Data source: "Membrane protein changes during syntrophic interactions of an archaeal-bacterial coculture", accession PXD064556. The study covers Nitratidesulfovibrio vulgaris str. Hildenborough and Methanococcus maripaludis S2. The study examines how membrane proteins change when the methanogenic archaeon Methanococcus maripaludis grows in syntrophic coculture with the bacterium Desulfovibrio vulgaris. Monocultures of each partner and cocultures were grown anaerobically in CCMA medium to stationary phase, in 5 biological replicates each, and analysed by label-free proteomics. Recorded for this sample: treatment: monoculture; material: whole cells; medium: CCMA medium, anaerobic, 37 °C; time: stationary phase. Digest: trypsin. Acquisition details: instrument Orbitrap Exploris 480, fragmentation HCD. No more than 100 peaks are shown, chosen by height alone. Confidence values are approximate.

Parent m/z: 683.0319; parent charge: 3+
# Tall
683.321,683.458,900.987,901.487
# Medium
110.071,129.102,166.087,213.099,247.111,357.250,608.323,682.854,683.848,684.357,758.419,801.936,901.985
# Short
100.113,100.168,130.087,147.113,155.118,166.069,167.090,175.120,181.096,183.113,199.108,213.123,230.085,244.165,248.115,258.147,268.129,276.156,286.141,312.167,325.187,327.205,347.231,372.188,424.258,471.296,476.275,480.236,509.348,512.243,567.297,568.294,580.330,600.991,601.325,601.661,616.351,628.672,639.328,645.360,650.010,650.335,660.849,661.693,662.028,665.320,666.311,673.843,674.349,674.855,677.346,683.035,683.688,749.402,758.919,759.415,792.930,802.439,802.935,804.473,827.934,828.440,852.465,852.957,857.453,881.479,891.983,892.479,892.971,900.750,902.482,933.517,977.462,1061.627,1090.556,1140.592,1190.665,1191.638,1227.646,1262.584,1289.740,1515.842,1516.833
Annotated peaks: y(1) +K at 147.113, y(3) +SL at 347.231, y(4) +E at 476.275, y(7) +SLK at 804.473, y(8) +E at 933.517, y(9) +K at 1061.627, y(10) +E at 1190.665, y(11) +V at 1289.740, y(11)++ at 645.360, y(13) +PE at 1515.842, y(13)++ at 758.419, y(14)++ +S at 801.936, y(15)++ +T at 852.465, y(16)++ +P at 900.987, y(16)+++ at 600.991, y(17)+++ +M(ox) at 650.010, b(2) +VM(ox) at 247.111, y(1)-H2O at 129.102, y(1)-NH3 at 130.087, y(13)-H2O++ at 749.402, y(14)-H2O++ at 792.930, y(16)-H2O++ at 891.983, y(16)-NH3++ at 892.479, b(2)-CH4SO at 183.113, precursor-CH4SO+++ at 661.693, precursor-NH3+++ at 677.346, PTS-H2O internal at 268.129, PTS internal at 286.141, b(2) M+1 at 248.115, y(16)+++ M+1 at 601.325, y(16)+++ M+2 at 601.661, precursor-CH4SO+++ M+1 at 662.028, y(13)++ M+1 at 758.919, y(13)++ M+2 at 759.415, y(14)++ M+1 at 802.439, y(14)++ M+2 at 802.935, y(16)++ M+1 at 901.487, y(16)++ M+2 at 901.985, y(16)++ M+3 at 902.482, y(13) M+1 at 1516.833
Likeliest peptide: VM(ox)PTSPEVEKESLKESLK
Match probability: 99%
PTMs: oxidation on M2; Chemical formula: C88H151N21O32S; Error: +9.0 ppm; Share of listed intensity explained: 37%; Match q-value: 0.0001; From protein: Elongation factor 1-beta (ef1b, Q6LXF0); Residues: 10-27; Species: Methanococcus maripaludis; Observed mass: 2046.074 Da; Residues the ladder does not order: P6-E7, S12-K14, S16-L17